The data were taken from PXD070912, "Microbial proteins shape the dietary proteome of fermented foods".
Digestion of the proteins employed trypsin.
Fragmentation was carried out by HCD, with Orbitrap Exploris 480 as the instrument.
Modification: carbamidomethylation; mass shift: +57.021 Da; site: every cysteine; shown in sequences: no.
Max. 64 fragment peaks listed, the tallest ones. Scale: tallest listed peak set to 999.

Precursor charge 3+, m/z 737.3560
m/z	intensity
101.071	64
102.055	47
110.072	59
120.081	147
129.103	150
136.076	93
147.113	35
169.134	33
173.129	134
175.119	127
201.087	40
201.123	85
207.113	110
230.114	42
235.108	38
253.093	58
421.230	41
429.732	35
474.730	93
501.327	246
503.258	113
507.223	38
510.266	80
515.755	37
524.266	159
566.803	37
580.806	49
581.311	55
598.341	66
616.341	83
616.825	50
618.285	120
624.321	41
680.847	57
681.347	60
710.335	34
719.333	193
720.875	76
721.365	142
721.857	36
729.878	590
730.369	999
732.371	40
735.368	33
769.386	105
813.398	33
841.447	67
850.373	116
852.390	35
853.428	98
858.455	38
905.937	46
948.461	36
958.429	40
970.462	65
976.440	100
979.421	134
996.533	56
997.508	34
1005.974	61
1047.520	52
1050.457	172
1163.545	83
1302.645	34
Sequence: DHNKPVQEVIAEMTN(+0.98)GGVDR [very strong, 99%]
Mods: deamidation on N15; Formula: C91H148N28O34S; Theoretical neutral mass: 2209.0433 Da; Error: +1.3 ppm; Explained intensity: 30%; Measured neutral mass: 2209.046 Da; Residues the ladder does not order: D1-H2, N3-E8, G16-D19
Fragment annotation: immonium Q 101.071; immonium E 102.055; immonium H 110.072; y1 175.119; b2 253.093; b8^2 474.730; y5 503.258; b9-NH3^2 515.755; b9^2 524.266; b10^2 580.806; b10^2 iso1 581.311; y6 618.285; b12^2 680.847; b12^2 iso1 681.347; y7 719.333; y8 850.373; b8 948.461; y9 979.421; b9 1047.520; y10 1050.457; y11 1163.545